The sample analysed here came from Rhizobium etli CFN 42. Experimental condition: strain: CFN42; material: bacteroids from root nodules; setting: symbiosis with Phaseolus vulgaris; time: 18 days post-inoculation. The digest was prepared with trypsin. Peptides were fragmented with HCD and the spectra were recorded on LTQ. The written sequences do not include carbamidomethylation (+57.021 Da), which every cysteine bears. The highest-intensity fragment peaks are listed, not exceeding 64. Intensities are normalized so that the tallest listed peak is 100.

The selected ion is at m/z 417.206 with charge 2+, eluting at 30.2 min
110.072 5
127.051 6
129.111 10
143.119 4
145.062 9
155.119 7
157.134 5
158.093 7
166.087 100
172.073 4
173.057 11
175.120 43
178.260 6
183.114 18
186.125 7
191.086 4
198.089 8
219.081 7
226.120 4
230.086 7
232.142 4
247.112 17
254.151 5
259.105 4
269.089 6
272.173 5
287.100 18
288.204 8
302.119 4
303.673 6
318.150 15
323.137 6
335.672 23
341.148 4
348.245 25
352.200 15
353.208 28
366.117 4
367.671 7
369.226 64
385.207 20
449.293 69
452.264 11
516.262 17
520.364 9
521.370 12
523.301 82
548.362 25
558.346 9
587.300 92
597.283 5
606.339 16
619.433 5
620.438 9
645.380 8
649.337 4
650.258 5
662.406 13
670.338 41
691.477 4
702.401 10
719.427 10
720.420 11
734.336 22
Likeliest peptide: VM(ox)AM(ox)PPR - 99%
Mods: oxidation on M2 and oxidation on M4 | Molecular formula: C34H60N10O10S2 | Monoisotopic mass: 832.3935 Da | Cleavages seen: 6 of 6 | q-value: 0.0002 | Organism: Rhizobium etli | Stretches of unproven order: none
Marked peaks: 158.093 = y1-NH3, 175.120 = y1, 183.114 = b2-CH4SO, 247.112 = b2, 254.151 = b3-CH4SO, 272.173 = y2, 318.150 = b3, 335.672 = y6-CH4SO²⁺, 352.200 = y3-NH3, 366.117 = internal-M(ox)AM(ox), 367.671 = y6²⁺, 369.226 = y3, 385.207 = parent-CH4SO²⁺, 452.264 = y4-CH4SO, 516.262 = y4, 523.301 = y5-CH4SO, 587.300 = y5, 670.338 = y6-CH4SO, 734.336 = y6